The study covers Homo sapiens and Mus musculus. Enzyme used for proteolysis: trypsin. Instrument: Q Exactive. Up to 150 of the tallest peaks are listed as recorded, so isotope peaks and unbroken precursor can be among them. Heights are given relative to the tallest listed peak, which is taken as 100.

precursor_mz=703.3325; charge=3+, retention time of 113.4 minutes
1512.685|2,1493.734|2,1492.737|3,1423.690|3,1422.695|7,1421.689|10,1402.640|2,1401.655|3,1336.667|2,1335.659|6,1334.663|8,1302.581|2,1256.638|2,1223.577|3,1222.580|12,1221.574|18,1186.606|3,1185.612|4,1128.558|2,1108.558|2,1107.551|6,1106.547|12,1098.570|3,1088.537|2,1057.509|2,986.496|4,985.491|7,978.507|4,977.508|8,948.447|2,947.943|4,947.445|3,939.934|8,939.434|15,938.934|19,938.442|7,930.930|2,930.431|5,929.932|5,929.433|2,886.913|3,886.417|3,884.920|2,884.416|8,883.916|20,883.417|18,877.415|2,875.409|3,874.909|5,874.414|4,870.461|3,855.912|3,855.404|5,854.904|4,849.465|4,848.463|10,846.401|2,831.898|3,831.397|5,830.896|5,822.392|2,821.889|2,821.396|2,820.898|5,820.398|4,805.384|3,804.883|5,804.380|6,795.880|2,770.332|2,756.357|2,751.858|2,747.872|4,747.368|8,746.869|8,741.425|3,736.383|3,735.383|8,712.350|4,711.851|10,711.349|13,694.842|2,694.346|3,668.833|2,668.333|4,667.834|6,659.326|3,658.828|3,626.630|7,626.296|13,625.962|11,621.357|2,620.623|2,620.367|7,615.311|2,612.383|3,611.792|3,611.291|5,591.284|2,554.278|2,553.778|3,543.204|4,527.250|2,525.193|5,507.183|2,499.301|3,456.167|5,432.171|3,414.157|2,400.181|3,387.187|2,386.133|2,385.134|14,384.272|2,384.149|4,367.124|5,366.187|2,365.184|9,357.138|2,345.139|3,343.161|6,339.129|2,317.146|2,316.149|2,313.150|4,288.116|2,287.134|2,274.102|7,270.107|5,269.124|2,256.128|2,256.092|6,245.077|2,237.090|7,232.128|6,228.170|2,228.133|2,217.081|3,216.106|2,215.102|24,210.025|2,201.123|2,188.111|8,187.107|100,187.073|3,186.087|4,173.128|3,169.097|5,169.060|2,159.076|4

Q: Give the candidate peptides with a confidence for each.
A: DVQGTDASLDEELDRVKMS
Reliability: almost certain, 99%

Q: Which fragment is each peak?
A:
| m/z | ion |
|---|---|
| 159.076 | internal GT |
| 173.128 | internal SL-CO |
| 186.087 | internal QG |
| 187.107 | a2 |
| 188.111 | a2+i |
| 201.123 | internal SL |
| 215.102 | b2 |
| 216.106 | b2+i |
| 217.081 | internal TD |
| 228.133 | internal VQ |
| 228.170 | internal VK |
| 237.090 | y2 |
| 245.077 | internal DE |
| 256.092 | internal GTD-H2O |
| 269.124 | internal QGT-H2O |
| 270.107 | internal TDA-H2O |
| 274.102 | internal GTD |
| 287.134 | internal QGT |
| 288.116 | internal TDA |
| 316.149 | internal SLD |
| 343.161 | b3 |
| 345.139 | internal GTDA |
| 365.184 | y3 |
| 366.187 | y3+i |
| 384.272 | internal RVK |
| 387.187 | internal DASL |
| 400.181 | b4 |
| 499.301 | internal DRVK |
| 553.778 | y9(2+) |
| 554.278 | y9(2+)+i |
| 611.291 | y10(2+) |
| 611.792 | y10(2+)+i |
| 658.828 | y11-H2O(2+) |
| 659.326 | y11-H2O(2+)+i |
| 667.834 | y11(2+) |
| 668.333 | y11(2+)+i |
| 668.833 | y11(2+)+2i |
| 711.349 | y12(2+) |
| 711.851 | y12(2+)+i |
| 712.350 | y12(2+)+2i |
| 735.383 | y6 |
| 736.383 | y6+i |
| 746.869 | y13(2+) |
| 747.368 | y13(2+)+i |
| 747.872 | y13(2+)+2i |
| 804.380 | y14(2+) |
| 804.883 | y14(2+)+i |
| 805.384 | y14(2+)+2i |
| 848.463 | y7 |
| 849.465 | y7+i |
| 854.904 | y15(2+) |
| 855.404 | y15(2+)+i |
| 855.912 | y15(2+)+2i |
| 874.414 | y16-H2O(2+) |
| 874.909 | y16-NH3(2+) |
| 875.409 | y16-NH3(2+)+i |
| 883.417 | y16(2+) |
| 883.916 | y16(2+)+i |
| 884.416 | y16(2+)+2i |
| 884.920 | y16(2+)+3i |
| 938.442 | y17-H2O(2+) |
| 938.934 | y17-NH3(2+) |
| 939.434 | y17-NH3(2+)+i |
| 939.934 | y17-NH3(2+)+2i |
| 947.445 | y17(2+) |
| 947.943 | y17(2+)+i |
| 948.447 | y17(2+)+2i |
| 977.508 | y8 |
| 978.507 | y8+i |
| 1088.537 | y9-H2O |
| 1106.547 | y9 |
| 1107.551 | y9+i |
| 1108.558 | y9+2i |
| 1221.574 | y10 |
| 1222.580 | y10+i |
| 1223.577 | y10+2i |
| 1334.663 | y11 |
| 1335.659 | y11+i |
| 1336.667 | y11+2i |
| 1421.689 | y12 |
| 1422.695 | y12+i |
| 1423.690 | y12+2i |
| 1492.737 | y13 |
| 1493.734 | y13+i |

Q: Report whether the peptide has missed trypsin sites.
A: Missed cleavage count: 2; located after R15 and K17.

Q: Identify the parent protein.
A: Stomatin-like protein 2, mitochondrial (STOML2, Q9UJZ1, Homo sapiens), residues 338 to 356.

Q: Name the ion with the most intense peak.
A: m/z 187.107 = a2; the first 2 residues (DV), charge 1+, minus CO.